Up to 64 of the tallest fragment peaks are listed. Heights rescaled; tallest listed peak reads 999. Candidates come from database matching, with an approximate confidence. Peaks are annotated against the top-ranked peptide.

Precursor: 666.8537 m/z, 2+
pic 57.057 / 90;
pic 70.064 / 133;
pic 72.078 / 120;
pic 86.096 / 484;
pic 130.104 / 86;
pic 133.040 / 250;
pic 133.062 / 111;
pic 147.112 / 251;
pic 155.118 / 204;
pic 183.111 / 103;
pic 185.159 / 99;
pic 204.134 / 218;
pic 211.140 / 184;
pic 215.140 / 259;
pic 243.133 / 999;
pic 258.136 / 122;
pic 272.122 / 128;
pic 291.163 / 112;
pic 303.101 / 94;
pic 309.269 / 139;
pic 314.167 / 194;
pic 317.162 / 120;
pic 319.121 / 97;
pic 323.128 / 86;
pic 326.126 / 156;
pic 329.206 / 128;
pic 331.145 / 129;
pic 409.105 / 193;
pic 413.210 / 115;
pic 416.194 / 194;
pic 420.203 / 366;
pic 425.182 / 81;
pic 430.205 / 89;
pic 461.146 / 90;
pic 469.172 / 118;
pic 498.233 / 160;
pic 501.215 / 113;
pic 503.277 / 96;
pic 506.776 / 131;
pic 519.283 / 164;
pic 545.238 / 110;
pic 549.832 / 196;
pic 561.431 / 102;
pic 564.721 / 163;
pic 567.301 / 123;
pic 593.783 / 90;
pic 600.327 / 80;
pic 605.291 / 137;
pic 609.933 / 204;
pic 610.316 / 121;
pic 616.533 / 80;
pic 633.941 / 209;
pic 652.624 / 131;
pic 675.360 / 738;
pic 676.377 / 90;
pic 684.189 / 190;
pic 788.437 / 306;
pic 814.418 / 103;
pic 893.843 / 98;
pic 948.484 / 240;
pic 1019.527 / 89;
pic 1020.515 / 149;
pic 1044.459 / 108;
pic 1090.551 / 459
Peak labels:
- 72.078: immonium V
- 86.096: immonium L/I
- 147.112: y1
- 204.134: y2
- 215.140: a2
- 243.133: b2
- 272.122: int EAA
- 291.163: y3
- 314.167: b3
- 331.145: int C[Carbamidomethyl]IG
- 416.194: int AAC[Carbamidomethyl]I
- 420.203: y4
- 519.283: y5
- 545.238: b5
- 600.327: y6-H2O
- 675.360: y7
- 788.437: y8
- 814.418: b8
- 948.484: y9
- 1019.527: y10
- 1090.551: y11
Best hit: LEAAC[Carbamidomethyl]IGVVESGK - 0.90
Modified residues: carbamidomethylation on C5 | Calculated monoisotopic mass: 1331.6755 Da | Explained intensity: 51% | Bonds covered: 10 of 12 | Observed mass: 1331.693 Da | Residues the ladder does not order: L1-E2, G7-V8

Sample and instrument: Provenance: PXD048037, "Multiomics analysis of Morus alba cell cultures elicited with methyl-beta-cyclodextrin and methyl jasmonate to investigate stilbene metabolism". The sample derives from Morus alba. Digestion enzyme: trypsin. Instrument: 6550 iFunnel Q-TOF LC/MS, CID.